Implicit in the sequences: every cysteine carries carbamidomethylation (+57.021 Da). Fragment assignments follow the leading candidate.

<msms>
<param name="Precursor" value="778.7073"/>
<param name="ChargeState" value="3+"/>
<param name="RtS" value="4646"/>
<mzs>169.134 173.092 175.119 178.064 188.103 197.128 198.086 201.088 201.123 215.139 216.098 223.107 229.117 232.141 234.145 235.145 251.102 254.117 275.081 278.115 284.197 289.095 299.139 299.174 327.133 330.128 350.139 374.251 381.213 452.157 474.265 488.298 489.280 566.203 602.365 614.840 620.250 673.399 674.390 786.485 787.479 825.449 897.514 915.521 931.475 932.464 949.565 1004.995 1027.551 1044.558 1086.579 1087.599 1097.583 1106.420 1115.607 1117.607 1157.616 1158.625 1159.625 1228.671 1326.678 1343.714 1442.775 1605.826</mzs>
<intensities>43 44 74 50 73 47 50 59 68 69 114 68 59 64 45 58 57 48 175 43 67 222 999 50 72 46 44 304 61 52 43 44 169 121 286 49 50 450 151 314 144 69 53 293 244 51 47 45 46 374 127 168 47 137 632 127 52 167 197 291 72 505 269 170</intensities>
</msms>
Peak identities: y3 +RAK at 374.251 | y4 +D at 489.280 | y5 +I at 602.365 | y6 +A at 673.399 | y7 +L at 786.485 | y8 +Q[Deamidated] at 915.521 | y9 +E at 1044.558 | y10 +A at 1115.607 | y11 +I at 1228.671 | y11^2 at 614.840 | y12 +D at 1343.714 | y13 +V at 1442.775 | y14 +Y at 1605.826 | b2 +YY at 327.133 | b9 at 1106.420 | y2-17 at 201.123 | y8-18 at 897.514 | y9-17 at 1027.551 | y10-18 at 1097.583 | y12-17 at 1326.678 | a2 at 299.139 | int. AE-28 at 173.092 | int. AE at 201.088 | int. DI at 229.117 | int. GGC at 275.081 | int. YGG at 278.115 | int. CQ at 289.095 | int. AEQ[Deamidated] at 330.128 | int. CQY at 452.157
Leading candidate: YYGGCQYVDIAEQ[Deamidated]LAIDRAK 98%
Molecular formula: C103H156N26O34S
Explained intensity: 68%
Cleavages seen: 13 of 19
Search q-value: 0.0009
Order taken from the database: G3-Q6, R18-K20

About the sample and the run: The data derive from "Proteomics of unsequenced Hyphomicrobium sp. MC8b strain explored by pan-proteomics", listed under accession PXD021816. The sample analysed here came from Hyphomicrobium sp. MC8b. The sample: strain: MC8b; material: cells; medium: mineral minimal medium; time: exponential phase; genome: PRJEB40967. Protease used: trypsin. Spectra from Q Exactive HF.